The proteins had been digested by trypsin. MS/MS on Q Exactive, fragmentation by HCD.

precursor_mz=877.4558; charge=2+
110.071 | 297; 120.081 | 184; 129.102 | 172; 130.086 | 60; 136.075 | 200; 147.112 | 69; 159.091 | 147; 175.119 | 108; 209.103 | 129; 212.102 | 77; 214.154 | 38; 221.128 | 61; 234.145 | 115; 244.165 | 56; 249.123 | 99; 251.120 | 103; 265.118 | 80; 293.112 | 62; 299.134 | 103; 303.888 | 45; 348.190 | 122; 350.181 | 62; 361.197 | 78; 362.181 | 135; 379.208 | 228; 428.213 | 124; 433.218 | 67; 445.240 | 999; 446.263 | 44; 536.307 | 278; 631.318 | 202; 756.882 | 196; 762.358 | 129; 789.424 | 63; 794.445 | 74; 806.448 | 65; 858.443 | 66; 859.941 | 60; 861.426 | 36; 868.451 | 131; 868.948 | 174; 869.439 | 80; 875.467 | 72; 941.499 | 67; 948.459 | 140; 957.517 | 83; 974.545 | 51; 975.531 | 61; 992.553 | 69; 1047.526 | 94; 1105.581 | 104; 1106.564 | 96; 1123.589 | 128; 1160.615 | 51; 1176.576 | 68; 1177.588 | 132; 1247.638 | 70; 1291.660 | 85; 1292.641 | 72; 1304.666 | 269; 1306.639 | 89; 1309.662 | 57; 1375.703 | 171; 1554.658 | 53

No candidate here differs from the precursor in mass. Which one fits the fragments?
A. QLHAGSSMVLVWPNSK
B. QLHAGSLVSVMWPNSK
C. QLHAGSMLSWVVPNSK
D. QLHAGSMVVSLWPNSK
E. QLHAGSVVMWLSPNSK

Answer: B (QLHAGSLVSVMWPNSK). Matched fragment ions of the b and y series: 13 for A, 19 for B, 11 for C, 13 for D and 11 for E.

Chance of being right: 99%
Annotation:
Imm-H 110.071
y1-H2O 129.102
y1-NH3 130.086
y1 147.112
Imm-W 159.091
int(HA) 209.103
int(PN) 212.102
a2 214.154
y2 234.145
int(PNS) 299.134
y3 348.190
b3-H2O 361.197
b3-NH3 362.181
b3 379.208
y4-NH3 428.213
b4-NH3 433.218
y4 445.240
y5 631.318
y14++ 756.882
y6 762.358
b8-NH3 789.424
b8 806.448
y7 861.426
parent-H2O++ 868.451
parent-NH3++ 868.948
b9-H2O 875.467
y8 948.459
b10-H2O 974.545
b10-NH3 975.531
b10 992.553
y9 1047.526
b11-H2O 1105.581
b11-NH3 1106.564
b11 1123.589
y10 1160.615
y11 1247.638
b12-H2O 1291.660
b12-NH3 1292.641
y12 1304.666
b12 1309.662
y13 1375.703